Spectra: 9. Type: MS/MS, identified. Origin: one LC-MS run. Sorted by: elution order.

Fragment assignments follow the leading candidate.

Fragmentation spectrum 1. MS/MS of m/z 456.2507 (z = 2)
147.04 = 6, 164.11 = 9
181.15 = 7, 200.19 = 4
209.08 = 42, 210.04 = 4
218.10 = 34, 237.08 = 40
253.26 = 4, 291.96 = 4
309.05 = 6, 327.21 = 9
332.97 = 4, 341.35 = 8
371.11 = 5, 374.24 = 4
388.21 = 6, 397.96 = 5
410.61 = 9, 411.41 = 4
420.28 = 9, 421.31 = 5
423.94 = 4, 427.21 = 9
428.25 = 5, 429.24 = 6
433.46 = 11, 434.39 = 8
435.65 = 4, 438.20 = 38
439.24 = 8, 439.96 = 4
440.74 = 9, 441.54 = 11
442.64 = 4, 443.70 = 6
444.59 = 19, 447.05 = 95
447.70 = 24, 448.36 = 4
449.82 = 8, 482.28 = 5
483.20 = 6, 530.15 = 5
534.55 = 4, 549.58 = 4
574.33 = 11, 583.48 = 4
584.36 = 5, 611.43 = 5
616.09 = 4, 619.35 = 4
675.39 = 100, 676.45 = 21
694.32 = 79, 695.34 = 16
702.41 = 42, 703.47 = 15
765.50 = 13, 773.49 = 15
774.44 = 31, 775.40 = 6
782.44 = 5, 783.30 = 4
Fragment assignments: 675.39 [y6+]; 447.05 [precursor-H2O++]; 694.32 [b6+]; 209.08 [a2+]; 237.08 [b2+]; 218.10 [y2+]; 774.44 [y7+]; 676.45 [y6+ isotope]; 695.34 [b6+ isotope]; 765.50 [b7+]; 574.33 [y5+]; 147.04 [y1+]; 775.40 [y7+ isotope]; 200.19 [y2-H2O+]
Best hit: HVTLQDAK - confident
Molecular formula: C39H66N12O13
Calculated mass: 910.4872 Da
Precursor mass error: -0.4 ppm
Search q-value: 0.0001
Organism: Staphylococcus aureus
Measured neutral mass: 910.487 Da
Order taken from the database: L4-D6

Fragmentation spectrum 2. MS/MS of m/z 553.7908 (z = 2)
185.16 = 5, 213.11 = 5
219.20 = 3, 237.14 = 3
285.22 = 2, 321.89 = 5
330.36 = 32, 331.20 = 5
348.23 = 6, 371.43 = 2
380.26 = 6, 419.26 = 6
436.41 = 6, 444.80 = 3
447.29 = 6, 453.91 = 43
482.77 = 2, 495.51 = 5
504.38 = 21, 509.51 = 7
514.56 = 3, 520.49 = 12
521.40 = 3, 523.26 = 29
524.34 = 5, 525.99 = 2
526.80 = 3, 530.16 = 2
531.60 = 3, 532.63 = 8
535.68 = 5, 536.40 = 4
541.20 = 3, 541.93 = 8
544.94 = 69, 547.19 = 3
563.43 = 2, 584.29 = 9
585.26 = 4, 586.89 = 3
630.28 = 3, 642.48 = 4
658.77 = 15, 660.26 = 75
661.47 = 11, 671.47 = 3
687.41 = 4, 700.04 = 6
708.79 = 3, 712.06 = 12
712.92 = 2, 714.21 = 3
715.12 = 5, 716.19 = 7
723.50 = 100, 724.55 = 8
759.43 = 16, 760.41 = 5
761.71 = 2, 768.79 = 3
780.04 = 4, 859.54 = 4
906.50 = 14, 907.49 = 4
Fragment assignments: 660.26 [y5+]; 544.94 [precursor-H2O++]; 453.91 [y7++]; 330.36 [b3-H2O+ or y5++]; 523.26 [y4+]; 504.38 [y8++]; 759.43 [y6+]; 906.50 [y7+]; 584.29 [b5+]; 436.41 [y3+]; 348.23 [b3+]; 447.29 [b4+]; 524.34 [y4+ isotope]; 760.41 [y6+ isotope]; 907.49 [y7+ isotope]; 585.26 [b5+ isotope]; 671.47 [b6+]
Best hit: VTFVHSNFR - confident
Molecular formula: C51H75N15O13
Calculated mass: 1105.5669 Da
Precursor mass error: +0.2 ppm
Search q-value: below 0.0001
Organism: Staphylococcus aureus
Measured neutral mass: 1105.567 Da
Order taken from the database: N7-R9

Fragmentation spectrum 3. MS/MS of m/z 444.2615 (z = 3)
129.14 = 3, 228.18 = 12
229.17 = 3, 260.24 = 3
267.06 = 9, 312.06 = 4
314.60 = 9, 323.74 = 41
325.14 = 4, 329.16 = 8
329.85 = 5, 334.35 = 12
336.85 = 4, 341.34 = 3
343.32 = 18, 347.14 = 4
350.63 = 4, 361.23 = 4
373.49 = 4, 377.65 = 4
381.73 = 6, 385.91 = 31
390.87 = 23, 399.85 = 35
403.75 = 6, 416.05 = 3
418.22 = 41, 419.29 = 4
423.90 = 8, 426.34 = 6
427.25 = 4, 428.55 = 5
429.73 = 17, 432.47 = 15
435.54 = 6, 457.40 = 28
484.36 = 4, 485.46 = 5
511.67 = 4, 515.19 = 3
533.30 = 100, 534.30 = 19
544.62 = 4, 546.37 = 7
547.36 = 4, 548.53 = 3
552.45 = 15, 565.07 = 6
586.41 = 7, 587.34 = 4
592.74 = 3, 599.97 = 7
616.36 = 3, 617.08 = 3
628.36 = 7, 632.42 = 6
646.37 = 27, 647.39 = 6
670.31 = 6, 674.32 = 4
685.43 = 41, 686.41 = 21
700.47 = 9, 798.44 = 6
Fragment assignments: 533.30 [y5+]; 418.22 [y4+]; 685.43 [b7+]; 323.74 [y6++]; 399.85 [b8++]; 457.40 [b9++]; 646.37 [y6+]; 390.87 [b8-H2O++]; 686.41 [b7+ isotope]; 534.30 [y5+ isotope]; 343.32 [b7++ or y3-H2O+]; 552.45 [y11++]; 334.35 [b7-H2O++]; 228.18 [b2+]; 267.06 [y5++]; 423.90 [y8++]; 586.41 [b6+]; 647.39 [y6+ isotope]; 798.44 [b8+]; 485.46 [b5+]; 419.29 [y4+ isotope]; 361.23 [y3+]; 616.36 [y12++]
Best hit: VKVGTTVLDGSVR - confident
Molecular formula: C57H103N17O19
Calculated mass: 1329.7616 Da
Precursor mass error: +0.8 ppm
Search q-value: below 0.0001
Organism: Staphylococcus aureus
Measured neutral mass: 1329.763 Da
Order taken from the database: V3-T5, S11-R13

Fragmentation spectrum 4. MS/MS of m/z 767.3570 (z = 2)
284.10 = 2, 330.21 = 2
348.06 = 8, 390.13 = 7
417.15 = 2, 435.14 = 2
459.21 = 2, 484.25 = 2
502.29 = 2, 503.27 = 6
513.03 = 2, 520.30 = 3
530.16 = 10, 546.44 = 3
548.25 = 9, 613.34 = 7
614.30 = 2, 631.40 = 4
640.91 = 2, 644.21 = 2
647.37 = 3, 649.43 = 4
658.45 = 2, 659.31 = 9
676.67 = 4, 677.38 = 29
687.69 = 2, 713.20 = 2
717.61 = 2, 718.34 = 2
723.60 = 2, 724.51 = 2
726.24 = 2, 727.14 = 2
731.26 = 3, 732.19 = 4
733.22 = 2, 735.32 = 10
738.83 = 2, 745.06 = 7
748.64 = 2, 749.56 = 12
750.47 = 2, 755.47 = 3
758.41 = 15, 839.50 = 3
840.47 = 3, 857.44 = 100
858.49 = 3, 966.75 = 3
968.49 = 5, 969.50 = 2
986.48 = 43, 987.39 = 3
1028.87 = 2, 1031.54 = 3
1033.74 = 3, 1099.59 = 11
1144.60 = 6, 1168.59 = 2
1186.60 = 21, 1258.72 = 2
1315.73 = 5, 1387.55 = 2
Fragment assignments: 857.44 [y7+]; 986.48 [y8+]; 677.38 [b6+]; 1186.60 [y10+]; 758.41 [precursor-H2O++]; 1099.59 [y9+]; 530.16 [b5-H2O+]; 659.31 [b6-H2O+]; 548.25 [b5+]; 348.06 [b3+]; 390.13 [y3+]; 613.34 [y5-H2O+]; 503.27 [y4+]; 1144.60 [b10+]; 968.49 [y8-H2O+]; 1315.73 [y11+]; 631.40 [y5+]; 1031.54 [b9+]; 858.49 [y7+ isotope]; 840.47 [y7-NH3+]; 520.30 [a5+]; 987.39 [y8+ isotope]; 839.50 [y7-H2O+]; 658.45 [y11++]; 1387.55 [b12+]; 1258.72 [b11+]; 435.14 [b4+]; 330.21 [b3-H2O+]; 1168.59 [y10-H2O+]; 417.15 [b4-H2O+]
Best hit: M[Oxidation]AESLEPEQLNEK - confident
Molecular formula: C63H104N16O26S
Calculated mass: 1532.7028 Da
Precursor mass error: -2.2 ppm
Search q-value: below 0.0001
Organism: Staphylococcus aureus
Measured neutral mass: 1532.699 Da
Order taken from the database: M1-A2, P7-E8

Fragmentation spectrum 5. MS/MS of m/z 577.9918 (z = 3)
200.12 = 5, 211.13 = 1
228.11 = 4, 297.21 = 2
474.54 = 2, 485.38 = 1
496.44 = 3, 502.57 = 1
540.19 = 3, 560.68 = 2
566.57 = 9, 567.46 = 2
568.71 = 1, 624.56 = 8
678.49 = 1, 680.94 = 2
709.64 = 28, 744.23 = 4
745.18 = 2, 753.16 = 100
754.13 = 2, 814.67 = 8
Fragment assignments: 753.16 [y14++]; 709.64 [y13++]; 624.56 [y11++]; 200.12 [a2+]; 228.11 [b2+]; 744.23 [y14-H2O++]; 540.19 [y15+++]; 496.44 [y14-H2O+++]
Best hit: NLSGINGEIRPGIVHR - probable
Molecular formula: C74H126N26O22
Calculated mass: 1730.9540 Da
Precursor mass error: -0.2 ppm
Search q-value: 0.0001
Organism: Staphylococcus aureus
Measured neutral mass: 1730.954 Da
Order taken from the database: G4-I5, N6-R16

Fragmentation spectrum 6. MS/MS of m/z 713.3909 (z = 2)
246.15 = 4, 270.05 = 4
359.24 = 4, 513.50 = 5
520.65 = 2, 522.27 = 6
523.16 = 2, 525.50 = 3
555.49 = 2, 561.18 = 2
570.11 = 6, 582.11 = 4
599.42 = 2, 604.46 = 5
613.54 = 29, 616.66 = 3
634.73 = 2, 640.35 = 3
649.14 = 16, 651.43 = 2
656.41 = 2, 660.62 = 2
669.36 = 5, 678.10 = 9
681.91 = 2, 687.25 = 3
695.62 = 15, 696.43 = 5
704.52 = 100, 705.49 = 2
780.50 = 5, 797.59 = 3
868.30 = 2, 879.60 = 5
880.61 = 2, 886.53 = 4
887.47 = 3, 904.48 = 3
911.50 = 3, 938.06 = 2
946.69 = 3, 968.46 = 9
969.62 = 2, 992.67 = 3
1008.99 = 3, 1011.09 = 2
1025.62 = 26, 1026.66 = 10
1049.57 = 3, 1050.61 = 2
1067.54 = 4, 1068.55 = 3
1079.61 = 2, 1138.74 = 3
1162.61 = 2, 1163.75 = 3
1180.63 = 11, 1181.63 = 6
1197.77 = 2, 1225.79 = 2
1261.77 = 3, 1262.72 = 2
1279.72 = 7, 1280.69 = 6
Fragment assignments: 704.52 [precursor-H2O++]; 613.54 [y11++]; 1025.62 [y9+]; 649.14 [y12++]; 1180.63 [b11+]; 1026.66 [y9+ isotope]; 968.46 [y8+]; 1181.63 [b11+ isotope]; 522.27 [y4+]; 669.36 [y5+]; 780.50 [y6-NH3+]; 1067.54 [b10+]; 359.24 [y3+]; 246.15 [y2+]; 270.05 [b3-H2O+]; 911.50 [y7+]; 1068.55 [b10+ isotope]; 797.59 [y6+]; 904.48 [b9+]; 1138.74 [y10+]; 1049.57 [b10-H2O+]; 969.62 [y8+ isotope]; 651.43 [y5-H2O+]; 523.16 [y4+ isotope]; 1225.79 [y11+]; 1162.61 [b11-H2O+]
Best hit: EASLGGNKFYLVK - confident
Molecular formula: C66H104N16O19
Calculated mass: 1424.7664 Da
Precursor mass error: +0.6 ppm
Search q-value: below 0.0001
Measured neutral mass: 1424.767 Da
Order taken from the database: V12-K13

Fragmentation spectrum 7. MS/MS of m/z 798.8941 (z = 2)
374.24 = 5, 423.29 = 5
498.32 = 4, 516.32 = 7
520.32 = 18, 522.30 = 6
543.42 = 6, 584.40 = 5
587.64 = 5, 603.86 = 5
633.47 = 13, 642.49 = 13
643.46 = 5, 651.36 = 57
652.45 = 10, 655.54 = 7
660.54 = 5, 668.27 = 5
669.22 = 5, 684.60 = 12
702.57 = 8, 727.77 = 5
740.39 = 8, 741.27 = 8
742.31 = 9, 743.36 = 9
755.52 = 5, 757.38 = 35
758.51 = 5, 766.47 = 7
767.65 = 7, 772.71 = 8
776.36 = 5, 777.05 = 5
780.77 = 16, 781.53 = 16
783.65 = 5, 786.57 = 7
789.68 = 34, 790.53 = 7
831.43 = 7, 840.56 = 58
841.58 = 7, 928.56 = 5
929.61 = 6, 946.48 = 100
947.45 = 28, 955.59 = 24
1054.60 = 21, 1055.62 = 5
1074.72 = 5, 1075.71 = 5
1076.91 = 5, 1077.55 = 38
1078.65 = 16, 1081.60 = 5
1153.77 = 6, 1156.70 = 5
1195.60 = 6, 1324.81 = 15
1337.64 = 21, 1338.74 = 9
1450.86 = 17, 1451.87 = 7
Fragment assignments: 946.48 [b8+]; 651.36 [y5+]; 1077.55 [b9+]; 789.68 [precursor-H2O++]; 947.45 [b8+ isotope]; 1337.64 [b11+]; 520.32 [y4+]; 1450.86 [b12+]; 1078.65 [b9+ isotope]; 633.47 [y10++ or y5-H2O+]; 652.45 [y5+ isotope]; 742.31 [y12++]; 1338.74 [b11+ isotope]; 702.57 [b6+]; 1451.87 [b12+ isotope]; 766.47 [y6+]; 831.43 [b7+]; 1156.70 [b10-H2O+]; 423.29 [y3+]; 928.56 [b8-H2O+]
Best hit: IMSVRDEDMPYIK - confident
Molecular formula: C69H113N17O22S2
Calculated mass: 1595.7688 Da
Precursor mass error: +3.1 ppm
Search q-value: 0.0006
Organism: Staphylococcus aureus
Measured neutral mass: 1595.774 Da
Order taken from the database: M2-D6

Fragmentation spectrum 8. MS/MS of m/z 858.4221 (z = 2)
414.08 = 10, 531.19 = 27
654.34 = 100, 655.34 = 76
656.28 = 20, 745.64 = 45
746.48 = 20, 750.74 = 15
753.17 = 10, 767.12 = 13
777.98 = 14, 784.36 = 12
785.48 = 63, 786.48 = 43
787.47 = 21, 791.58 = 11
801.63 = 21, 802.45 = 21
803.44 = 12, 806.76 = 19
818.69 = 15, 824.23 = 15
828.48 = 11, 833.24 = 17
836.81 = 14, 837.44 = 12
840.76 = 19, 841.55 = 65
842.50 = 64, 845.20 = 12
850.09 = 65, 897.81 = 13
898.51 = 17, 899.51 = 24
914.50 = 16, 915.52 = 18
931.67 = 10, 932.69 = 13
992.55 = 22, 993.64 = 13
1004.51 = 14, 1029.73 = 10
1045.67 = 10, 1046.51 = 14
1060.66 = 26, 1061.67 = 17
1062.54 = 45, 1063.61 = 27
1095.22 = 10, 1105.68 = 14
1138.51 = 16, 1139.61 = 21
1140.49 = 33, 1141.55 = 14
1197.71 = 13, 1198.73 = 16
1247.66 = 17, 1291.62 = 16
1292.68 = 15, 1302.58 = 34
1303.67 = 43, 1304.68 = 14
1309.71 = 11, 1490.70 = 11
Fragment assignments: 654.34 [y5+]; 785.48 [y6+]; 1062.54 [b9+]; 1063.61 [b9+ isotope]; 801.63 [y13++]; 898.51 [y7+]; 914.50 [b8-NH3+]; 931.67 [b8+]
Best hit: NILENAYIMPHNMR - probable
Molecular formula: C74H118N22O21S2
Calculated mass: 1714.8283 Da
Precursor mass error: +0.8 ppm
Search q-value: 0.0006
Organism: Staphylococcus aureus
Measured neutral mass: 1714.830 Da
Order taken from the database: I2-Y7, P10-R14

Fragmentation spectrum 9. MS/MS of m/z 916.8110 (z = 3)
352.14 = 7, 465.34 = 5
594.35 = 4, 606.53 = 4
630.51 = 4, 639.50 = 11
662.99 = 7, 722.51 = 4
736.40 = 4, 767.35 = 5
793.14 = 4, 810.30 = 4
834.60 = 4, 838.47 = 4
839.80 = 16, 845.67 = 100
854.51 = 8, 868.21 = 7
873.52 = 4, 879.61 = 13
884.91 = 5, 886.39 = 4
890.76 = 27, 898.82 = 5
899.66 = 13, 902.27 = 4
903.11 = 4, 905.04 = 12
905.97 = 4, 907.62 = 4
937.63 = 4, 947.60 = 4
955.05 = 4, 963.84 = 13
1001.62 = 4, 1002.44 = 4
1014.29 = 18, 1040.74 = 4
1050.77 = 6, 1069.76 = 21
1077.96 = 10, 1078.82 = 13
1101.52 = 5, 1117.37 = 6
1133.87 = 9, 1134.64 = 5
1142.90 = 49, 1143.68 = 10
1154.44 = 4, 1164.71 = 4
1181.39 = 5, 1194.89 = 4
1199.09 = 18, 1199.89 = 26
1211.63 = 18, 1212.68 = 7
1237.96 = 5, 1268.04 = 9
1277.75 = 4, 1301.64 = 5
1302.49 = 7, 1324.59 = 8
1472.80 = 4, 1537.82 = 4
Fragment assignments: 845.67 [y21+++]; 1142.90 [y19++]; 1199.09 [y20++]; 1014.29 [y17++]; 1211.63 [y10+]; 839.80 [y21-H2O+++ or y21-NH3+++]; 879.61 [y22+++]; 963.84 [y16++]; 639.50 [b11++]; 1077.96 [y18++]; 1133.87 [y19-H2O++ or y19-NH3++]; 1268.04 [y21++]; 854.51 [y7+]; 1324.59 [y11+]; 1212.68 [y10+ isotope]; 352.14 [b3+]; 662.99 [y11++]; 1301.64 [b22++]; 767.35 [y6+]; 465.34 [b4+]; 1277.75 [b11+]; 1537.82 [b13+]; 606.53 [y10++]; 937.63 [b8+]; 722.51 [b6+]; 1164.71 [b10+]; 736.40 [y12++]; 1154.44 [y9+]; 594.35 [b5+]; 793.14 [y13++]
Best hit: LTHLEQTNINLFIGNWSNHQLQK - confident
Molecular formula: C123H190N36O36
Calculated mass: 2747.4143 Da
Precursor mass error: -1.2 ppm
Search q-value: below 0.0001
Organism: Staphylococcus aureus
Measured neutral mass: 2747.411 Da
Order taken from the database: I9-N10, N15-W16, N18-Q22

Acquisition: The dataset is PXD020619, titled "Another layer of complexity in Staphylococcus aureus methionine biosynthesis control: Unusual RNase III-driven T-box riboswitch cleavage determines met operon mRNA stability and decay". The sample under study is from Staphylococcus aureus subsp. aureus str. Newman. Sample details: strain: Newman; material: cells; medium: chemically defined medium without methionine; treatment: methionine addition after methionine deprivation; dose: 10 mM methionine; time: 240 min after methionine addition; method: Orbitrap Elite, label-free. The protein sample was treated with trypsin for digestion. Fragmentation mode: CID. Fragment masses are of low resolution, good to about 0.5 m/z.